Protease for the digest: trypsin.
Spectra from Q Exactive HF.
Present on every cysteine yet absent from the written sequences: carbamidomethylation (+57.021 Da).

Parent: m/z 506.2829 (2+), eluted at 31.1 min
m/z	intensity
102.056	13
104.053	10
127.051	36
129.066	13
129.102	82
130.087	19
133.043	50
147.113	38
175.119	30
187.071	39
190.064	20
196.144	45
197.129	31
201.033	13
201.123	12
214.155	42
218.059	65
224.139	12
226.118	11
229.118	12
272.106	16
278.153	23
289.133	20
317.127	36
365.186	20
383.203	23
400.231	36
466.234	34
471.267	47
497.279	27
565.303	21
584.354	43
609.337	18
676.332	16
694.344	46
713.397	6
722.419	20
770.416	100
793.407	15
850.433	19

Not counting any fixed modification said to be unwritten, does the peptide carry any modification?
No.

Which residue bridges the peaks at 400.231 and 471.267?
Subtraction gives 71.036, which matches the residue mass of alanine (A) (71.037).

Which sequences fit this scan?
QIGEIAPQR - 99%

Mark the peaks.
m/z 102.056: E immonium
m/z 175.119: y1+
m/z 214.155: a2+
m/z 224.139: b2-H2O+
m/z 383.203: y3-NH3+
m/z 400.231: y3+
m/z 471.267: y4+
m/z 497.279: prec-H2O++
m/z 584.354: y5+
m/z 713.397: y6+
m/z 770.416: y7+
Likely co-fragmented peptide: CGVEVTSMK (2+), giving y1+ 147.113, b2+ 218.059, y2+ 278.153, b3+ 317.127, y3+ 365.186, y4+ 466.234, y5+ 565.303, y6+ 694.344, y8+ 850.433